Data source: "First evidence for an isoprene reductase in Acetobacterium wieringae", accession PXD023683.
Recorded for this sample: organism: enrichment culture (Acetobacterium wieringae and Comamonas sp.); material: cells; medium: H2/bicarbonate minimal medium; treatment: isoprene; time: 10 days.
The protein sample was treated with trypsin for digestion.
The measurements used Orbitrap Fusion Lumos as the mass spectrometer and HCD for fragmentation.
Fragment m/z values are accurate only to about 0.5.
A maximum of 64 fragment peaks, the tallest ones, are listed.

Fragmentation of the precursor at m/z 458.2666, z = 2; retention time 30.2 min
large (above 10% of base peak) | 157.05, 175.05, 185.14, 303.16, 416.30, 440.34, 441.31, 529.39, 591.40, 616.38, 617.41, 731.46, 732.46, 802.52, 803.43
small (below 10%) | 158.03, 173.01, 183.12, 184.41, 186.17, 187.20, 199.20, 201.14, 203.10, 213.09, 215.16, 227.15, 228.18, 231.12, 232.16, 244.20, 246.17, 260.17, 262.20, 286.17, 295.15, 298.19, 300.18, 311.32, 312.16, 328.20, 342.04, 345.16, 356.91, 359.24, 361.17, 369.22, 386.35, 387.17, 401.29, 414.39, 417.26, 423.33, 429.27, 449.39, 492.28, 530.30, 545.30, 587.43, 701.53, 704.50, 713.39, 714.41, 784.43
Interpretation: LADSLIAGR, 50% or IADSLLAGR, 50%
The sequence fits with Ile and with Leu.
Precursor neutral mass: 914.519 Da
Ion assignments (first sequence): 175.05 is y1, 232.16 is y2, 303.16 is y3, 416.30 is y4, 529.39 is y5, 616.38 is y6, 731.46 is y7, 802.52 is y8, 185.14 is b2, 300.18 is b3, 387.17 is b4, 215.16 is y2-NH3, 286.17 is y3-NH3, 784.43 is y8-H2O, 369.22 is b4-H2O, 359.24 is a4, 157.05 is a2 or y1-H2O, 417.26 is y4 13C, 530.30 is y5 13C, 617.41 is y6 13C, 732.46 is y7 13C, 803.43 is y8 13C